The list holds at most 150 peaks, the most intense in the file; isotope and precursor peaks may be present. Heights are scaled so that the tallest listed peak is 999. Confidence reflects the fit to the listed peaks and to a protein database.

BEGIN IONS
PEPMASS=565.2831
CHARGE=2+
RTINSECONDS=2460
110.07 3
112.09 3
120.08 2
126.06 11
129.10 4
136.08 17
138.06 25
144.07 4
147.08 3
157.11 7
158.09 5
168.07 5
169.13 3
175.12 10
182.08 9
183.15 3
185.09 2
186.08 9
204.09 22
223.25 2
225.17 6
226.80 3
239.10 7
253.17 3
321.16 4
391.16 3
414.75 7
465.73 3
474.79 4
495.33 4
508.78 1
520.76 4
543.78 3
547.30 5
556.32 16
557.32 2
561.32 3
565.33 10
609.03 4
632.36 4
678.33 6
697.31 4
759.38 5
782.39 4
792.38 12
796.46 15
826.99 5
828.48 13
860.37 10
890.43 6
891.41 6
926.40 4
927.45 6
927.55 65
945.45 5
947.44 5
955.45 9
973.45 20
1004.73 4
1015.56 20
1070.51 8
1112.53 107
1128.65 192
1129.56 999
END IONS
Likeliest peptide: RLYGGMNYR (confidence 90%)
Modified residues: none | Precursor error: +1.6 ppm | Share of listed intensity explained: 63% | Protein: Kelch-like protein 20 (KLHL20, Q9Y2M5) | Taxon: Homo sapiens | Order taken from the database: none
Interpreted peaks:
112.09: R-NH3 immonium
136.08: Y immonium
157.11: y1-H2O
158.09: y1-NH3
175.12: y1
253.17: b2-NH3
321.16: y2-NH3
547.30: b5
678.33: b6
697.31: y6
792.38: b7
860.37: y7
927.45: a8
955.45: b8
973.45: y8
1129.56: prec

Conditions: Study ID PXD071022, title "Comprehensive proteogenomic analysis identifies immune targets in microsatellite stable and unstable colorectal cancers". Material from Homo sapiens was analysed. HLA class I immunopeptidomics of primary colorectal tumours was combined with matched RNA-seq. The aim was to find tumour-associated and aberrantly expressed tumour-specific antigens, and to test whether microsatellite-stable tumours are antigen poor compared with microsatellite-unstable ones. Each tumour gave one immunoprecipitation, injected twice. Conditions of this sample: material: primary tumor tissue (colon); clinical group: colorectal adenocarcinoma; extract: HLA class I peptides (W6/32 immunoprecipitation). Peptides analyzed as is, no protease digest. Instrument of acquisition: Orbitrap Ascend.